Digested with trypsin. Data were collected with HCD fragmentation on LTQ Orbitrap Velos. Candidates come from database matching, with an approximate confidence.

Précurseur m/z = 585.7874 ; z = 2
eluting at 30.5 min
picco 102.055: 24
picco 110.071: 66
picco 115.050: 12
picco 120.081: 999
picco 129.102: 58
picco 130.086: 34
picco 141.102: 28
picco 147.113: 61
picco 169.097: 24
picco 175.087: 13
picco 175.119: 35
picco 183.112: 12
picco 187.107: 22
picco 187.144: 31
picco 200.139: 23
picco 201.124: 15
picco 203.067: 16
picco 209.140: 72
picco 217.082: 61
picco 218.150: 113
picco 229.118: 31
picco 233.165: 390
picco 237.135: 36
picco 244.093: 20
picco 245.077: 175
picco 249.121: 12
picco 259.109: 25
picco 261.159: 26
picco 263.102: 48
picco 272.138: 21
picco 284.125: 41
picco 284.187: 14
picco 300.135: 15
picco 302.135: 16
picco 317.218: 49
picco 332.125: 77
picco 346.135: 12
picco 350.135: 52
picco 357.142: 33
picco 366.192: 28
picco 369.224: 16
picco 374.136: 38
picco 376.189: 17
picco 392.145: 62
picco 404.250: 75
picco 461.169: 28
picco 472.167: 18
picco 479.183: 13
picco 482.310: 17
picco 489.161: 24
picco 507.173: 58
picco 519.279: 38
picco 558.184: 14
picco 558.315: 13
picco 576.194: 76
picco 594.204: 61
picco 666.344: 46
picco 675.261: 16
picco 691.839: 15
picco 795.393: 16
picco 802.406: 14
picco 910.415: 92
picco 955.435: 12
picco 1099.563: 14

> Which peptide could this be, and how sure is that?
FIDEFDSVAK
How sure: 0.99

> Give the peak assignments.
147.113 = y1 | 218.150 = y2 | 317.218 = y3 | 404.250 = y4 | 519.279 = y5 | 666.344 = y6 | 795.393 = y7 | 910.415 = y8 | 261.159 = b2 | 376.189 = b3 | 129.102 = y1-H2O | 130.086 = y1-NH3 | 200.139 = y2-H2O | 201.124 = y2-NH3 | 233.165 = a2 | 169.097 = int(SV-H2O) | 187.107 = int(SV) | 203.067 = int(DS) | 217.082 = int(DE-CO) | 229.118 = int(ID) | 245.077 = int(DE) | 263.102 = int(FD) | 284.125 = int(DSV-H2O) | 302.135 = int(DSV) | 332.125 = int(FDS-H2O) | 350.135 = int(FDS) | 374.136 = int(DEF-H2O) | 392.145 = int(DEF) | 507.173 = int(DEFD) | 102.055 = Imm-E | 120.081 = Imm-F

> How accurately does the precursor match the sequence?
Computed m/z 585.7875, giving -0.2 ppm error.

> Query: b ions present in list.
b2 and b3.

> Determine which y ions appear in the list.
y1, y2, y3, y4, y5, y6, y7 and y8.

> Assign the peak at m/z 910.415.
The signal at m/z 910.415 corresponds to y8, namely the last 8 residues (DEFDSVAK), charge 1+.